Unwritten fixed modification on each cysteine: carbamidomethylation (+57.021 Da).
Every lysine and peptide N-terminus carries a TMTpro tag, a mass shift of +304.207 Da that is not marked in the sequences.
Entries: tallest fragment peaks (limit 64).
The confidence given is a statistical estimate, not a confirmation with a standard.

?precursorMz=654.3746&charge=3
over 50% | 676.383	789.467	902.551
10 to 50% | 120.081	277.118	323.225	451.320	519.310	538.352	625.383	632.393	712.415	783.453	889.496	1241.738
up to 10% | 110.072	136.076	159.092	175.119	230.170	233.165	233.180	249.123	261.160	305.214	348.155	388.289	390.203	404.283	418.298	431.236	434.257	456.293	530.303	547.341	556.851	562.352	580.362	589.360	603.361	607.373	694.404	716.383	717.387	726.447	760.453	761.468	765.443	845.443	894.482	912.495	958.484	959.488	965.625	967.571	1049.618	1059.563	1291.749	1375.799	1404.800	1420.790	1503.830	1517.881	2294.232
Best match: EIEIIFEASSSK (prob. 99%)
Monoisotopic mass: 1960.1014 Da
Error: +0.3 ppm
Bonds covered: 11 of 11
Species: Python bivittatus
Observed mass: 1960.102 Da
Residues whose order the peaks leave open: none
Peaks accounted for: 120.081 = Imm-F, 233.165 = internal-IF-CO, 249.123 = internal-FE-CO, 261.160 = internal-IF, 277.118 = internal-FE, 305.214 = tag ion, 348.155 = internal-FEA, 390.203 = internal-IFE, 434.257 = b1, 451.320 = y1, 538.352 = y2, 547.341 = b2, 607.373 = y3-H2O, 625.383 = y3, 676.383 = b3, 694.404 = y4-H2O, 712.415 = y4, 761.468 = a4, 765.443 = y5-H2O, 783.453 = y5, 789.467 = b4, 894.482 = y6-H2O, 902.551 = b5, 912.495 = y6, 1049.618 = b6, 1059.563 = y7

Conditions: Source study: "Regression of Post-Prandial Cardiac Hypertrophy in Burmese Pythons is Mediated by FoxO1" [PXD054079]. The sample originates from Python bivittatus. Experimental condition: material: heart ventricle tissue; mixed: pooled feeding timepoints (TMT multiplex). Protease used: trypsin. Instrument used: Q Exactive HF-X. Processing: isotope clusters collapsed and converted to charge 1; other peaks left as measured.